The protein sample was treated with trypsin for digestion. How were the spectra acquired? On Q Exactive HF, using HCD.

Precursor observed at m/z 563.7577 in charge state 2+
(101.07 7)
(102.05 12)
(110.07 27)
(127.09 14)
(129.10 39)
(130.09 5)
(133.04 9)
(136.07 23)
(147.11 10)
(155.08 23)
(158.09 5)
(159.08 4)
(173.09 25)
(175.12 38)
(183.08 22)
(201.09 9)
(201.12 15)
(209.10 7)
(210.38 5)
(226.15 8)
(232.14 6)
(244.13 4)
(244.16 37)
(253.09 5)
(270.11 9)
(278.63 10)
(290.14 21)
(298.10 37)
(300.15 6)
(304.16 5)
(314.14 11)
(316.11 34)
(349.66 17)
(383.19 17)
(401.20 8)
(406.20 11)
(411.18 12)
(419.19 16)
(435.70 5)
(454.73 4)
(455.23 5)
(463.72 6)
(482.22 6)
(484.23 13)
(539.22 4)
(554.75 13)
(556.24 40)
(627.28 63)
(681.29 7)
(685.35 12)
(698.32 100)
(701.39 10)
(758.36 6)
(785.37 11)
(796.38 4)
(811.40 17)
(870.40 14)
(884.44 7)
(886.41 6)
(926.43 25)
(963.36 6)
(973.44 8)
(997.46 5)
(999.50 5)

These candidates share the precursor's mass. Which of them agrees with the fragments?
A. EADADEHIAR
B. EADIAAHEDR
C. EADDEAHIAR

Candidate B. Matched b and y ions by option: 8 for A, 15 for B and 8 for C.

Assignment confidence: 99%
Ions assigned: 102.05 (a1), 110.07 (H immonium), 158.09 (y1-NH3), 173.09 (a2), 175.12 (y1), 183.08 (b2-H2O), 201.09 (b2), 209.10 (internal AH), 290.14 (y2), 298.10 (b3-H2O), 300.15 (internal ADI), 314.14 (y5 2+), 316.11 (b3), 349.66 (y6 2+), 406.20 (y7 2+), 411.18 (b4-H2O), 419.19 (y3), 463.72 (y8 2+), 482.22 (b5-H2O), 539.22 (y4-NH3), 554.75 (parent-H2O 2+), 556.24 (y4), 627.28 (y5), 681.29 (y6-NH3), 698.32 (y6), 811.40 (y7), 926.43 (y8), 997.46 (y9)